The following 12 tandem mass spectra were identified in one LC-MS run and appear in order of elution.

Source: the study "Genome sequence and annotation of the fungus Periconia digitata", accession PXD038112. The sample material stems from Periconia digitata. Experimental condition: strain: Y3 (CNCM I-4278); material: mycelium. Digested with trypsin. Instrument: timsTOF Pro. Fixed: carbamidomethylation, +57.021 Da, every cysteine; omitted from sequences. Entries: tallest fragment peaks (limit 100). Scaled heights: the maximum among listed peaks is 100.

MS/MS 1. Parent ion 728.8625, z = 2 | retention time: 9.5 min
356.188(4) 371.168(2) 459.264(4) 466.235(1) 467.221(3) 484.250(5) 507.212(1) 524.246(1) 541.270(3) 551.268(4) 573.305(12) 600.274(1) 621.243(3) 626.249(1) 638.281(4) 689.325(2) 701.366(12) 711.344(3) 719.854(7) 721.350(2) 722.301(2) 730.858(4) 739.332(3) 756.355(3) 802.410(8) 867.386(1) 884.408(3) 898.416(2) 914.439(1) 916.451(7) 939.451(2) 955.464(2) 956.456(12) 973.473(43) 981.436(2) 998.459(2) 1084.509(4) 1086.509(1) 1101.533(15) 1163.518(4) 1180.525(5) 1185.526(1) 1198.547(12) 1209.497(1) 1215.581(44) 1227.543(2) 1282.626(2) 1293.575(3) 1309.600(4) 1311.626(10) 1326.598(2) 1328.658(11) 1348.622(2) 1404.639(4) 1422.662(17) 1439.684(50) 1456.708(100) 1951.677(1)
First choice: GAINQGNTQNGNIR (prob. 99%)
PTMs: none
Fragment ions: y4 at 459.264 | y5 at 573.305 | y6 at 701.366 | y7 at 802.410 | y8 at 916.451 | y9 at 973.473 | y10 at 1101.533 | y10 2+ at 551.268 | y11 at 1215.581 | y12 at 1328.658 | b4 at 356.188 | b5 at 484.250 | b6 at 541.270 | b8 at 756.355 | b9 at 884.408 | b10 at 998.459 | y9-H2O at 955.464 | y9-NH3 at 956.456 | y10-NH3 at 1084.509 | y11-NH3 at 1198.547 | y12-NH3 at 1311.626 | b5-H2O at 466.235 | b5-NH3 at 467.221 | b6-NH3 at 524.246 | b7-NH3 at 638.281 | b8-NH3 at 739.332 | b9-NH3 at 867.386 | b10-NH3 at 981.436 | prec-H2O 2+ at 719.854 | prec at 1456.708

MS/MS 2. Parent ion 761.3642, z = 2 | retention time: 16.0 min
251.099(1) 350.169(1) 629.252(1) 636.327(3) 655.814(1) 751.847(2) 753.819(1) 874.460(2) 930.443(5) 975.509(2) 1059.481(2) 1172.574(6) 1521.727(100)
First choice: SYVLESTHEDTIK (prob. 90%)
PTMs: none
Fragment ions: y8 at 930.443 | y9 at 1059.481 | y10 at 1172.574 | y11 2+ at 636.327 | b2 at 251.099 | b3 at 350.169 | prec at 1521.727

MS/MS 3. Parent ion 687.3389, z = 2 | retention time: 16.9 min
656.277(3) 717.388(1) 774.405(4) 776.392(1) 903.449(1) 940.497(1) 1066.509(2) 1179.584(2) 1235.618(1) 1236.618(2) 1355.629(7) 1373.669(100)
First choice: HGIYEGVGEGSLR (prob. 90%)
PTMs: none
Fragment ions: y7 at 717.388 | y8 at 774.405 | y9 at 903.449 | y10 at 1066.509 | y11 at 1179.584 | y12 at 1236.618 | prec at 1373.669

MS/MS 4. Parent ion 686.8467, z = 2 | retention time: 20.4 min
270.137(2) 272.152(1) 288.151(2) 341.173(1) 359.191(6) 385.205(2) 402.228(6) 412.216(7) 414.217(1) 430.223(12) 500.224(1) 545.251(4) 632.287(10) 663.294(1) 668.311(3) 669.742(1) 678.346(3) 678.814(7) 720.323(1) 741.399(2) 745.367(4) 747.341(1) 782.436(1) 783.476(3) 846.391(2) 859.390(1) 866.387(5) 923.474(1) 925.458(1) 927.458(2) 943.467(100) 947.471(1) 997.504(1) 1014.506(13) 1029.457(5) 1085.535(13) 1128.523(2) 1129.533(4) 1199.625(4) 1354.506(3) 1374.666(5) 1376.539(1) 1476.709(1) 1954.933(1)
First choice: SSLAAPTISGPDEK (prob. 90%)
PTMs: none
Fragment ions: y5 at 545.251 | y6 at 632.287 | y7 at 745.367 | y9 at 943.467 | y10 at 1014.506 | y11 at 1085.535 | b3 at 288.151 | b4 at 359.191 | b5 at 430.223 | b8 at 741.399 | y9-H2O at 925.458 | b4-H2O at 341.173 | b5-H2O at 412.216 | prec-NH3 2+ at 678.346

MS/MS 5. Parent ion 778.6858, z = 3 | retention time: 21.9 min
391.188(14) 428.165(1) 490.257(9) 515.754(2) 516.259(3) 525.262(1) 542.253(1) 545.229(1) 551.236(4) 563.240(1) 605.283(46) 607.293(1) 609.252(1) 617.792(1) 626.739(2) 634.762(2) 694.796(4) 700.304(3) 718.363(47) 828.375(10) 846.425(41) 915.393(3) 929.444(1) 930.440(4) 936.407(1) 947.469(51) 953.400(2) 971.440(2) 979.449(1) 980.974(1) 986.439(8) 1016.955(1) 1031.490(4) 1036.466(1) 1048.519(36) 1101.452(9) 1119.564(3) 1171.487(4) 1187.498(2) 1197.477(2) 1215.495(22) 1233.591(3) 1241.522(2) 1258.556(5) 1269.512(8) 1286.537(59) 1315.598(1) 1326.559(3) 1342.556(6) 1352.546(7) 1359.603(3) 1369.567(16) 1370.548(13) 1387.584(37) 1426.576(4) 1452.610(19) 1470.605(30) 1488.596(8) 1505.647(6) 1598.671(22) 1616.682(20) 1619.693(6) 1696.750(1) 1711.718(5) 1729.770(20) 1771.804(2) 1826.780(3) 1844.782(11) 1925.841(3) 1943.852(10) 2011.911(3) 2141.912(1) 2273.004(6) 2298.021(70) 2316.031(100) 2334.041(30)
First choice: DFNSVHGASADNATTQIDVSER (prob. 99%)
PTMs: none
Fragment ions: y3 at 391.188 | y4 at 490.257 | y5 at 605.283 | y6 at 718.363 | y7 at 846.425 | y8 at 947.469 | y9 at 1048.519 | y10 at 1119.564 | y11 at 1233.591 | y17 at 1771.804 | y19 2+ at 979.449 | y20 2+ at 1036.466 | b5 at 563.240 | b6 at 700.304 | b8 at 828.375 | b9 at 915.393 | b10 at 986.439 | b11 at 1101.452 | b11 2+ at 551.236 | b12 at 1215.495 | b13 at 1286.537 | b14 at 1387.584 | b15 at 1488.596 | b16 at 1616.682 | b17 at 1729.770 | b18 at 1844.782 | b19 at 1943.852 | y8-H2O at 929.444 | y8-NH3 at 930.440 | y9-NH3 at 1031.490 | y9-H2O 2+ at 515.754 | y9-NH3 2+ at 516.259 | b5-H2O at 545.229 | b12-H2O at 1197.477 | b13-NH3 at 1269.512 | b13-H2O 2+ at 634.762 | b14-H2O at 1369.567 | b14-NH3 at 1370.548 | b15-H2O at 1470.605 | b16-H2O at 1598.671 | b18-H2O at 1826.780 | b19-H2O at 1925.841 | b21-H2O at 2141.912 | a12 at 1187.498 | prec at 2334.041

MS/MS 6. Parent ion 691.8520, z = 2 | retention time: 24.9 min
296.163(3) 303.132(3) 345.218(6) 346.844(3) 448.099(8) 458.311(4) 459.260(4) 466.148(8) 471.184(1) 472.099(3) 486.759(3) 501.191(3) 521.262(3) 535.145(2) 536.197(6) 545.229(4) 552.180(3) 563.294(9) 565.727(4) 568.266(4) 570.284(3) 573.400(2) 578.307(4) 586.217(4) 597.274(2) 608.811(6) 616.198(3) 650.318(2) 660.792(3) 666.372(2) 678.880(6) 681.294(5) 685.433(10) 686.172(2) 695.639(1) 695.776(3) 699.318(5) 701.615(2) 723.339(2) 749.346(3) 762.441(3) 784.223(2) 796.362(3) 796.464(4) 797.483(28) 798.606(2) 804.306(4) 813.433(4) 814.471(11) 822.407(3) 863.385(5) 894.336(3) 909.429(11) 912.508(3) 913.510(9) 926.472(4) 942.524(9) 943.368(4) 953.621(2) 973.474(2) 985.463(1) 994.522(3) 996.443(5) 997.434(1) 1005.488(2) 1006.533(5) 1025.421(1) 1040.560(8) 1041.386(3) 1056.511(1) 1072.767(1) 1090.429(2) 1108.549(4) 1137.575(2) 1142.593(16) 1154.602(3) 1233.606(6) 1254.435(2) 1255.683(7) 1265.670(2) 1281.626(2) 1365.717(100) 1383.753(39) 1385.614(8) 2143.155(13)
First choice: NNNQDPEALVLR (prob. 90%)
PTMs: none
Fragment ions: y7 at 797.483 | y8 at 912.508 | y9 at 1040.560 | y10 at 1154.602 | b4 at 471.184 | b5 at 586.217 | b9 at 996.443 | y10-NH3 at 1137.575

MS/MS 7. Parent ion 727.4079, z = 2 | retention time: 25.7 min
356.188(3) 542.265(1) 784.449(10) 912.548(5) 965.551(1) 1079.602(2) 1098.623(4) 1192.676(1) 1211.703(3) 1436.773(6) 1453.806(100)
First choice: NQLWKPVVNIDK (prob. 99%)
PTMs: none
Fragment ions: y7 at 784.449 | y8 at 912.548 | y9 at 1098.623 | y10 at 1211.703 | b3 at 356.188 | b4 at 542.265 | b8 at 965.551 | b9 at 1079.602 | b10 at 1192.676 | prec at 1453.806

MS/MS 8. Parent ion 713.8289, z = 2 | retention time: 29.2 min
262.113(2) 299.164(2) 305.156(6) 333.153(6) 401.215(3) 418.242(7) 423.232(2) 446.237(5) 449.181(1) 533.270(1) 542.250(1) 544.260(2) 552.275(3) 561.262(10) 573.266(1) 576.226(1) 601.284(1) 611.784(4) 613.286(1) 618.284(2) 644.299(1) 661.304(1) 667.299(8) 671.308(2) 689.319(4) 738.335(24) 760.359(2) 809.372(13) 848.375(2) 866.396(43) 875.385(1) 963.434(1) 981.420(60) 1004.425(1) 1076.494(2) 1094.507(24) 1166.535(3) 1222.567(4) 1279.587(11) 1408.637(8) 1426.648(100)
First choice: FGGALDGAADEFTR (prob. 99%)
PTMs: none
Fragment ions: y3 at 423.232 | y4 at 552.275 | y5 at 667.299 | y6 at 738.335 | y7 at 809.372 | y8 at 866.396 | y9 at 981.420 | y10 at 1094.507 | y12 at 1222.567 | y12 2+ at 611.784 | y13 at 1279.587 | b4 at 333.153 | b5 at 446.237 | b6 at 561.262 | b7 at 618.284 | b8 at 689.319 | b9 at 760.359 | b10 at 875.385 | b11 at 1004.425 | y8-H2O at 848.375 | y10-H2O at 1076.494 | b8-H2O at 671.308 | a4 at 305.156 | a5 at 418.242 | a6 at 533.270 | prec at 1426.648

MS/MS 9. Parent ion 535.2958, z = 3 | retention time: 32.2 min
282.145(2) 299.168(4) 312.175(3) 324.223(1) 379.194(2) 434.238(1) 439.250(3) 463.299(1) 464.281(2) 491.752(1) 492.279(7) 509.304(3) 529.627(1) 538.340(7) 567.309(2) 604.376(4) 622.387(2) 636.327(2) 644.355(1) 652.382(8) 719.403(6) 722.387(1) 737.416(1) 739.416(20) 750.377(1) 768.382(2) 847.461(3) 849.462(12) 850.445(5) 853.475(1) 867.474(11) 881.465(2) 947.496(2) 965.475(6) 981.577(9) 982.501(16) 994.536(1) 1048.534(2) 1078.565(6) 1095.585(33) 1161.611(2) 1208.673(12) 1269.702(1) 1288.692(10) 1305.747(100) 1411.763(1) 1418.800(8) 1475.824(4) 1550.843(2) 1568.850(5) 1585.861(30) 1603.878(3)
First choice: QGLPILDQSNLLHR (prob. 99%)
PTMs: none
Fragment ions: y2 at 312.175 | y4 at 538.340 | y5 at 652.382 | y6 at 739.416 | y7 at 867.474 | y7 2+ at 434.238 | y8 at 982.501 | y8 2+ at 491.752 | y9 at 1095.585 | y10 at 1208.673 | y12 at 1418.800 | y13 at 1475.824 | b3 at 299.168 | b5 at 509.304 | b6 at 622.387 | b7 at 737.416 | y6-NH3 at 722.387 | y7-H2O at 849.462 | y7-NH3 at 850.445 | y8-NH3 at 965.475 | y9-NH3 at 1078.565 | y11-NH3 at 1288.692 | y11-H2O 2+ at 644.355 | b3-NH3 at 282.145 | b4-NH3 at 379.194 | b5-NH3 at 492.279 | b6-H2O at 604.376 | b7-H2O at 719.403 | b8-H2O at 847.461 | b10-H2O at 1048.534 | b11-H2O at 1161.611 | b13-H2O at 1411.763 | prec-NH3 3+ at 529.627 | prec at 1603.878 | LPI internal at 324.223 | PILD internal at 439.250 | PILDQ internal at 567.309

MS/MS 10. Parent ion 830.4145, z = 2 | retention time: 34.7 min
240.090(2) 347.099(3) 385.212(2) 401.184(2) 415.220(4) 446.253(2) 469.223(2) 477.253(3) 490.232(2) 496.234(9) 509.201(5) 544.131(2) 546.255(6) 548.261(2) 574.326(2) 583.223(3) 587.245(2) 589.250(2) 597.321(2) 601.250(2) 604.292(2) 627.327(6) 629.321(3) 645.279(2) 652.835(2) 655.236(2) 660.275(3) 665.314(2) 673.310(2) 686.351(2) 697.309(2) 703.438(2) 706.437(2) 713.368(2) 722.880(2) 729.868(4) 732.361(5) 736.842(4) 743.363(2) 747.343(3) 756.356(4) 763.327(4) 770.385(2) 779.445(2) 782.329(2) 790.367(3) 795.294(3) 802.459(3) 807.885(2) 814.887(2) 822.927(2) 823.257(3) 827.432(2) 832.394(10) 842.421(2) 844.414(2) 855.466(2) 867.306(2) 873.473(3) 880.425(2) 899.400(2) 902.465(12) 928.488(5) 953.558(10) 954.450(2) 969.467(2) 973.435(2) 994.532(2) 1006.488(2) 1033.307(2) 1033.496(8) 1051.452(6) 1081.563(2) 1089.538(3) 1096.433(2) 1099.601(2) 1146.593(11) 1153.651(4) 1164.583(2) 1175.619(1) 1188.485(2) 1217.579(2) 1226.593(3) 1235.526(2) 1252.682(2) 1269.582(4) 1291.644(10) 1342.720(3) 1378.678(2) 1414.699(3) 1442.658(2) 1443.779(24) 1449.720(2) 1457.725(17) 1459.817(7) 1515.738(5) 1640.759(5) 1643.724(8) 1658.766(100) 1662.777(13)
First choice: TDPTVIMAVVSADGQR (prob. 90%)
PTMs: none
Fragment ions: y5 at 546.255 | y7 at 732.361 | y9 at 902.465 | y10 at 1033.496 | y11 at 1146.593 | y14 at 1443.779 | b6 at 627.327 | b9 at 928.488 | y14-H2O 2+ at 713.368 | b5-H2O at 496.234

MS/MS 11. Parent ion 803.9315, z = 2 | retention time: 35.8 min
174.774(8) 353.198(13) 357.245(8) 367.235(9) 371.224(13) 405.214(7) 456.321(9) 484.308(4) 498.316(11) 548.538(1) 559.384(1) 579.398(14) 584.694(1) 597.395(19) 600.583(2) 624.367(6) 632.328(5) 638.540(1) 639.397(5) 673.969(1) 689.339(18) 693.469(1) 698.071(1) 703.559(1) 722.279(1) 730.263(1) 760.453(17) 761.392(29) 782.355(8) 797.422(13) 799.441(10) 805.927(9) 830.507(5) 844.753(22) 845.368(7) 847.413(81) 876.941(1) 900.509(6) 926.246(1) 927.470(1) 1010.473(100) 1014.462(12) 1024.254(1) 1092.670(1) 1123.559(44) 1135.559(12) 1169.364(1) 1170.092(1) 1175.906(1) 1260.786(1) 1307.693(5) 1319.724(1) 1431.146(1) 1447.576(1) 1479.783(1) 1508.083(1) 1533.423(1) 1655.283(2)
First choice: SLVALLYSAGTTGEPK (prob. 90%)
PTMs: none
Fragment ions: y6 at 632.328 | y7 at 689.339 | y9 at 847.413 | y10 at 1010.473 | y11 at 1123.559 | y13 at 1307.693 | b4 at 371.224 | b5 at 484.308 | b6 at 597.395 | b7 at 760.453 | b6-H2O at 579.398 | b9-H2O at 900.509

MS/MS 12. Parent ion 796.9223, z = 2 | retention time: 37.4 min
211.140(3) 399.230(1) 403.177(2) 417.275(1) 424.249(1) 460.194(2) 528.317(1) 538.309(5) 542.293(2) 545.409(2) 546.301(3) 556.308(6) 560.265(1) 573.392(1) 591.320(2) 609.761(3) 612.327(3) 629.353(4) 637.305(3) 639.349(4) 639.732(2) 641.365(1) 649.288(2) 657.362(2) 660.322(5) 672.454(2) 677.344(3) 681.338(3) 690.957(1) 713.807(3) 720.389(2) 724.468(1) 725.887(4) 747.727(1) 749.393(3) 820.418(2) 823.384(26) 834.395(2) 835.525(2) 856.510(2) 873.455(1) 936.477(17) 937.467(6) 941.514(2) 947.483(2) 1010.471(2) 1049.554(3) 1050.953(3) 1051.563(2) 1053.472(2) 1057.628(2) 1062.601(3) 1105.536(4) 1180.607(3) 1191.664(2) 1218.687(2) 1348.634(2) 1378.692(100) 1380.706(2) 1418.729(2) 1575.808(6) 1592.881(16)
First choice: TLPTMLLYDEAGLR (prob. 99%)
PTMs: none
Fragment ions: y6 at 660.322 | y7 at 823.384 | y8 at 936.477 | y9 at 1049.554 | y10 at 1180.607 | y12 at 1378.692 | b6 at 657.362 | b13 at 1418.729 | y4-NH3 at 399.230 | y12-NH3 2+ at 681.338 | b6-H2O at 639.349